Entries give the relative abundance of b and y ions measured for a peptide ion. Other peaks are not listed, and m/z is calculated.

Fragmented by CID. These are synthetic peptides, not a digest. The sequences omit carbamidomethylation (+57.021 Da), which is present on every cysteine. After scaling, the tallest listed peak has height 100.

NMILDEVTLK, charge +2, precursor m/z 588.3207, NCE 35
```text
(246.091,22) <b(2)>
(260.197,2) <y(2)>
(359.175,54) <b(3)>
(361.245,8) <y(3)>
(460.313,4) <y(4)>
(465.779,2) <y(8)++>
(472.259,10) <b(4)>
(531.299,4) <y(9)++>
(704.383,27) <y(6)>
(716.328,2) <b(6)>
(815.397,5) <b(7)>
(817.467,100) <y(7)>
(916.444,2) <b(8)>
(930.551,77) <y(8)>
(1029.529,2) <b(9)>
```

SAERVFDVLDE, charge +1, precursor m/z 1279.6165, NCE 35
```text
(444.220,2) <b(4)>
(690.357,3) <b(6)>
(805.384,64) <b(7)>
(904.452,6) <b(8)>
(992.505,10) <y(8)>
(1017.536,5) <b(9)>
(1121.547,2) <y(9)>
(1132.563,100) <b(10)>
```

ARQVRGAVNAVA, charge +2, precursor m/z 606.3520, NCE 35
```text
(228.146,6) <b(2)>
(260.160,1) <y(3)>
(334.701,2) <b(6)++>
(356.204,6) <b(3)>
(370.220,6) <b(7)++>
(374.203,2) <y(4)>
(379.219,1) <y(8)++>
(419.754,5) <b(8)++>
(428.754,2) <y(9)++>
(455.272,8) <b(4)>
(473.272,2) <y(5)>
(476.775,19) <b(9)++>
(492.783,2) <y(10)++>
(512.294,54) <b(10)++>
(544.309,3) <y(6)>
(561.828,100) <b(11)++>
(570.833,100) <y(11)++>
(668.395,2) <b(6)>
(739.432,1) <b(7)>
(757.432,4) <y(8)>
(838.501,2) <b(8)>
(856.500,6) <y(9)>
(984.559,19) <y(10)>
(1023.581,3) <b(10)>
```

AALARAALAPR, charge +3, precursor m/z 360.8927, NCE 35
```text
(143.081,8) <b(2)>
(228.650,1) <y(4)++>
(256.166,2) <b(3)>
(272.172,2) <y(2)>
(299.687,3) <y(6)++>
(343.209,4) <y(3)>
(369.735,3) <b(8)++>
(377.738,2) <y(7)++>
(405.253,1) <b(9)++>
(413.256,22) <y(8)++>
(456.293,5) <y(4)>
(469.798,100) <y(9)++>
(483.304,2) <b(5)>
(505.317,5) <y(10)++>
(625.378,1) <b(7)>
```

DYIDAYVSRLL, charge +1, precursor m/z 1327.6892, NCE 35
```text
(488.319,1) <y(4)>
(578.246,3) <b(5)>
(587.388,1) <y(5)>
(741.309,2) <b(6)>
(750.451,2) <y(6)>
(821.488,100) <y(7)>
(840.377,2) <b(7)>
(927.409,1) <b(8)>
(936.515,26) <y(8)>
(1049.599,4) <y(9)>
(1083.510,25) <b(9)>
(1196.595,31) <b(10)>
(1212.662,84) <y(10)>
```

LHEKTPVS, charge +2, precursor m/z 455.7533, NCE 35
```text
(205.118,1) <y(2)>
(251.150,73) <b(2)>
(302.171,10) <y(3)>
(353.698,7) <b(6)++>
(380.193,20) <b(3)>
(399.211,100) <y(7)++>
(403.219,100) <y(4)>
(508.288,3) <b(4)>
(531.314,12) <y(5)>
(609.336,11) <b(5)>
(660.356,82) <y(6)>
(706.388,1) <b(6)>
(797.415,1) <y(7)>
(805.457,8) <b(7)>
```

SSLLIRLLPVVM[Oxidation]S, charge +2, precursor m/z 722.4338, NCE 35
```text
(253.085,2) <y(2)>
(352.154,4) <y(3)>
(548.275,75) <y(5)>
(596.395,1) <b(11)++>
(661.359,4) <y(6)>
(670.425,17) <b(6)>
(774.443,1) <y(7)>
(783.509,4) <b(7)>
(896.593,100) <b(8)>
(930.544,2) <y(8)>
(1043.628,1) <y(9)>
(1092.714,6) <b(10)>
(1191.782,8) <b(11)>
```

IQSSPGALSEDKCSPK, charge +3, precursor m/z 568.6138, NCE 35
```text
(242.150,6) <b(2)>
(532.258,1) <y(9)++>
(644.814,5) <y(12)++>
(688.330,4) <y(13)++>
(731.846,100) <y(14)++>
(779.364,2) <b(15)++>
(795.875,8) <y(15)++>
```

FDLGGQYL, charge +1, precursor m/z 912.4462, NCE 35
```text
(295.165,2) <y(2)>
(376.187,1) <b(3)>
(423.224,2) <y(3)>
(433.208,2) <b(4)>
(480.245,2) <y(4)>
(490.230,2) <b(5)>
(537.267,5) <y(5)>
(618.288,53) <b(6)>
(650.351,29) <y(6)>
(765.378,3) <y(7)>
(781.352,100) <b(7)>
```

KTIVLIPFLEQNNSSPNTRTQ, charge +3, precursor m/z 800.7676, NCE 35
```text
(248.124,3) <y(2)>
(343.234,1) <b(3)>
(358.688,8) <y(6)++>
(402.204,3) <y(7)++>
(404.225,7) <y(3)>
(442.302,5) <b(4)>
(502.741,3) <y(9)++>
(505.273,9) <y(4)>
(513.341,3) <b(9)++>
(555.386,13) <b(5)>
(559.763,5) <y(10)++>
(577.863,3) <b(10)++>
(619.316,4) <y(5)>
(623.792,6) <y(11)++>
(641.892,4) <b(11)++>
(668.471,100) <b(6)>
(688.313,7) <y(12)++>
(698.914,17) <b(12)++>
(716.369,69) <y(6)>
(744.856,7) <y(13)++>
(755.935,18) <b(13)++>
(765.523,8) <b(7)>
(803.401,2) <y(7)>
(818.390,3) <y(14)++>
(842.967,55) <b(15)++>
(866.916,88) <y(15)++>
(890.433,19) <y(8)>
(891.493,7) <b(16)++>
(912.592,8) <b(8)>
(923.458,20) <y(16)++>
(948.515,6) <b(17)++>
(980.000,7) <y(17)++>
(999.039,17) <b(18)++>
(1004.476,11) <y(9)>
(1025.676,9) <b(9)>
(1029.534,5) <y(18)++>
(1077.089,54) <b(19)++>
(1086.076,2) <y(19)++>
(1118.518,16) <y(10)>
(1127.613,66) <b(20)++>
(1136.600,5) <y(20)++>
(1154.718,8) <b(10)>
(1246.577,5) <y(11)>
(1282.777,5) <b(11)>
(1375.620,1) <y(12)>
(1396.820,2) <b(12)>
(1684.927,3) <b(15)>
```

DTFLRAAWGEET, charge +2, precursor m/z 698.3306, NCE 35
```text
(249.108,6) <y(2)>
(364.150,2) <b(3)>
(378.151,2) <y(3)>
(435.172,19) <y(4)>
(477.234,3) <b(4)>
(574.280,9) <b(10)++>
(590.293,17) <y(10)++>
(621.251,50) <y(5)>
(633.336,15) <b(5)>
(638.801,86) <b(11)++>
(640.817,1) <y(11)++>
(704.373,3) <b(6)>
(763.326,11) <y(7)>
(775.410,62) <b(7)>
(919.427,10) <y(8)>
(961.489,100) <b(8)>
(1018.510,9) <b(9)>
(1032.511,5) <y(9)>
(1147.553,26) <b(10)>
(1179.579,1) <y(10)>
(1276.596,3) <b(11)>
```

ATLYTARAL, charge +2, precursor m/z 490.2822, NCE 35
```text
(173.092,10) <b(2)>
(203.139,16) <y(2)>
(286.176,7) <b(3)>
(359.240,18) <y(3)>
(389.216,8) <b(7)++>
(404.240,50) <y(7)++>
(424.735,20) <b(8)++>
(430.277,41) <y(4)>
(449.239,39) <b(4)>
(454.764,6) <y(8)++>
(531.325,87) <y(5)>
(550.287,17) <b(5)>
(621.324,6) <b(6)>
(694.388,100) <y(6)>
(777.425,28) <b(7)>
(807.472,43) <y(7)>
(848.462,22) <b(8)>
```